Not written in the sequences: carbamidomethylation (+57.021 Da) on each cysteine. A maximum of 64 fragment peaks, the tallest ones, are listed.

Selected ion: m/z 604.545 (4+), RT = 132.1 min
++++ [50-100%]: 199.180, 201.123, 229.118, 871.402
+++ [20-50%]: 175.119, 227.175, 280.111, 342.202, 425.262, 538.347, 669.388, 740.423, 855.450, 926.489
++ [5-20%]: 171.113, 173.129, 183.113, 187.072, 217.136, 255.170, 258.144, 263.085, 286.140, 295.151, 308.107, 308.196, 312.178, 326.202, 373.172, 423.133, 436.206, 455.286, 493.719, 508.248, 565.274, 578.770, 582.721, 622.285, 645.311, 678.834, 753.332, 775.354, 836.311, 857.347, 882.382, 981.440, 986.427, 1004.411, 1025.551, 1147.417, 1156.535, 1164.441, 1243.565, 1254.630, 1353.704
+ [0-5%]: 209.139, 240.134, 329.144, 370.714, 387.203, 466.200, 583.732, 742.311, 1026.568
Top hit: LICFDEFHVNDVADAMILHR (almost certain, 99%)
Modified residues: only the fixed ones
Chemical formula: C107H163N29O31S2
Bonds covered: 13 of 19
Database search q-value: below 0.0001
Source protein: AFG1-like ATPase (Rmet_2047, Q1LLQ0)
Residues: 125-144
Measured neutral mass: 2414.151 Da
Residues the ladder does not order: F4-H8, N10-D11
Matched peaks:
175.119,y1
312.178,y2
425.262,y3
538.347,y4
669.388,y5
740.423,y6
370.714,y6++
855.450,y7
926.489,y8
1025.551,y9
1254.630,y11
1353.704,y12
227.175,b2
387.203,b3
295.151,y2-NH3
199.180,a2
171.113,int VA
187.072,int AD
280.111,int CF-CO
286.140,int DVA
308.107,int CF
329.144,int VND
423.133,int CFD
Further peaks fit a co-eluting peptide: DIILLSGLDPEHFADR (3+, m/z 604.32): b2 229.118, b3 342.202, b4 455.286, y4 508.248, y5 645.311, y7 871.402, y8 986.427, y10 1156.535, y11 1243.565

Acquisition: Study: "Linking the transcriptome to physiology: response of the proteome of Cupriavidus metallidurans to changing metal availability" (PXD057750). The material is from Cupriavidus metallidurans CH34. Conditions of this sample: medium: Tris-buffered mineral salt medium with sodium gluconate. Cleavage enzyme: trypsin. Acquisition: HCD on Orbitrap Exploris 480.